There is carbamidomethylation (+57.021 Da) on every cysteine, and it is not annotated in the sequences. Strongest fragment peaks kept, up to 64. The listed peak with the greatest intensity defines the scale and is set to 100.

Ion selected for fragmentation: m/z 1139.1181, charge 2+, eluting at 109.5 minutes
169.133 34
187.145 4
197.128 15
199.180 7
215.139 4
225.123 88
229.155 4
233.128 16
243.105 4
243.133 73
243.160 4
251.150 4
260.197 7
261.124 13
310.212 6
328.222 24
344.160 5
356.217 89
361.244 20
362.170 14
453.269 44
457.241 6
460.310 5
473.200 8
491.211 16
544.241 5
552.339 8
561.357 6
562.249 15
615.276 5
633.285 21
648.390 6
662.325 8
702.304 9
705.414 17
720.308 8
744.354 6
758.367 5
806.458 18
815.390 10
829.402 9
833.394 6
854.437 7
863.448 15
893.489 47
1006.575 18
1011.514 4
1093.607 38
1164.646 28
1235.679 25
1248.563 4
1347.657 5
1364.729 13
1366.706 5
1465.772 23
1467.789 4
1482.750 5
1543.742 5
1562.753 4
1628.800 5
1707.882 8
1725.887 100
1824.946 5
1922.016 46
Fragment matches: y2 +IK = 260.197, y3 +T = 361.244, y4 +V = 460.310, y5 +T = 561.357, y6 +S = 648.390, y7 +G = 705.414, y8 +T = 806.458, y9 +S = 893.489, y10 +L = 1006.575, y11 +S = 1093.607, y12 +A = 1164.646, y13 +A = 1235.679, y14 +E = 1364.729, y15 +T = 1465.772, y17 +PY = 1725.887, y17 2+ = 863.448, y18 +V = 1824.946, y19 +P = 1922.016, b2 +[Acetyl]-SL = 243.133, b3 +L = 356.217, b4 +P = 453.269, b5 +V = 552.339, y17-H2O = 1707.882, y17-H2O 2+ = 854.437, b2-H2O = 225.123, a2 = 215.139, a3 = 328.222, int(PV-CO) = 169.133, int(PV) = 197.128, int(PY-CO) = 233.128, int(PY) = 261.124, int(LPV) = 310.212, int(PYT-H2O) = 344.160, int(PYT) = 362.170, int(PVPY) = 457.241, int(PYTE) = 491.211, int(PYTEA) = 562.249, int(PYTEAA) = 633.285
Peptide call: [Acetyl]-SLLPVPYTEAASLSTGSTVTIK
Confidence: 99%
Other contenders: none found
Share of listed intensity explained: 87%; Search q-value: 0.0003; Protein: Galectin-10 (CLC, Q05315); Position in protein: 2-23; Organism: Homo sapiens; Observed mass: 2276.222 Da; Stretches of unproven order: S1-L2, P6-Y7, I21-K22

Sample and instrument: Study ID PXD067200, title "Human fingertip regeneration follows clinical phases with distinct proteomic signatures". Sample from Homo sapiens. Conditions of this sample: material: wound fluid; clinical group: fingertip amputation wound; treatment: silicone finger cap. The protease here was trypsin. The experiment used Q Exactive HF as its mass spectrometer.